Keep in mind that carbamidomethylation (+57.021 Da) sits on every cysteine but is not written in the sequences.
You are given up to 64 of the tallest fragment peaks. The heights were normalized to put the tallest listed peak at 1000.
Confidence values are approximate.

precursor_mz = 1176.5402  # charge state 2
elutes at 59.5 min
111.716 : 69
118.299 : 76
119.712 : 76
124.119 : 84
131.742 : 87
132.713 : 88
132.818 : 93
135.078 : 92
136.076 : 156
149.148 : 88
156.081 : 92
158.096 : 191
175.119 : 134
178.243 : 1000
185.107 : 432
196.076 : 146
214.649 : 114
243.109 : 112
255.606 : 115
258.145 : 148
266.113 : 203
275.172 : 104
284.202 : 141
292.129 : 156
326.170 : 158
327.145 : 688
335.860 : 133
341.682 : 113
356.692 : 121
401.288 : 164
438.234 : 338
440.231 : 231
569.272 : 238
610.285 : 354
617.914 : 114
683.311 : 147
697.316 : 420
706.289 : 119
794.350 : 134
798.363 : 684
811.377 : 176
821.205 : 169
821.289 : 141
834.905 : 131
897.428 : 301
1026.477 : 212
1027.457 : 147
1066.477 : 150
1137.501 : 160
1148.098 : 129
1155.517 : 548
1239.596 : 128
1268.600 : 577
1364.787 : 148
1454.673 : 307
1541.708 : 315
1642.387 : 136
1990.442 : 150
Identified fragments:
- y2, 275.17
- y3, 438.23
- y5, 610.29
- y6, 697.32
- y7, 798.36
- y8, 897.43
- y9, 1026.48
- y10, 1155.52
- y11, 1268.60
- y12, 1454.67
- y13, 1541.71
- b2, 327.15
- b3, 440.23
- b4, 569.27
- b5, 683.31
- b6, 811.38
- y2-NH3, 258.15
- y10-H2O, 1137.50
- b6-NH3, 794.35
- b8-H2O, 1066.48
- a1, 185.11
- internal NQ, 243.11
- internal YQ, 292.13
- imm Y, 136.08
Sequence: [Delta:H(2)C(2)]-WNLENQSWIEEVTSGDYQK
Certainty: fairly high
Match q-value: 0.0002
Precursor neutral mass: 2351.066 Da
Order taken from the database: W1-N2, G15-D16, Q18-K19

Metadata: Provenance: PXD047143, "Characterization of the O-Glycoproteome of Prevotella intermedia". Species sampled: Prevotella intermedia ATCC 25611 = DSM 20706. Conditions of this sample: strain: ATCC 25611. Proteolysis was carried out with trypsin. Spectra from Orbitrap Fusion Lumos, fragmentation method HCD.